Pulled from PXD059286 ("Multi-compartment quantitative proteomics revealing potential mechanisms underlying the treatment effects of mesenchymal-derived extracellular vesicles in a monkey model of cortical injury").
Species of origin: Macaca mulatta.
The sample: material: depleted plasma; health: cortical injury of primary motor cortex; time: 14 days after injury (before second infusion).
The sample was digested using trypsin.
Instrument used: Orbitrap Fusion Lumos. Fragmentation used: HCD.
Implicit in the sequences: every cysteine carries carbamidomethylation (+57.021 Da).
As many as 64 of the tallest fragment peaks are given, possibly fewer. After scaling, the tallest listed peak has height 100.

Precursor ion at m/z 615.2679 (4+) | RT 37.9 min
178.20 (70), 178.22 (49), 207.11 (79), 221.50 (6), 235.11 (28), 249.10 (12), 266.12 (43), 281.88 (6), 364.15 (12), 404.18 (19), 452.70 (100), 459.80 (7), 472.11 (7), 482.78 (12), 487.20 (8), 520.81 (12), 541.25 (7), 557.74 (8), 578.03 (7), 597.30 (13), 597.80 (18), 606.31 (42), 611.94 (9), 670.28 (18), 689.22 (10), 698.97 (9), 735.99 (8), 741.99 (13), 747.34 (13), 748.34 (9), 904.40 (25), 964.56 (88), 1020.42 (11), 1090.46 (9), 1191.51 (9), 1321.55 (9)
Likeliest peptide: AYEATLEKCCAAADPHECYAK 90%
Error: +1.0 ppm | Matched intensity: 40%
Fragment matches: [(207.11, "a2"), (235.11, "b2"), (364.15, "b3"), (404.18, "y6^2"), (452.70, "y7^2"), (541.25, "y4"), (670.28, "y5"), (698.97, "y18^3"), (741.99, "y19^3"), (904.40, "y7"), (1090.46, "y9")]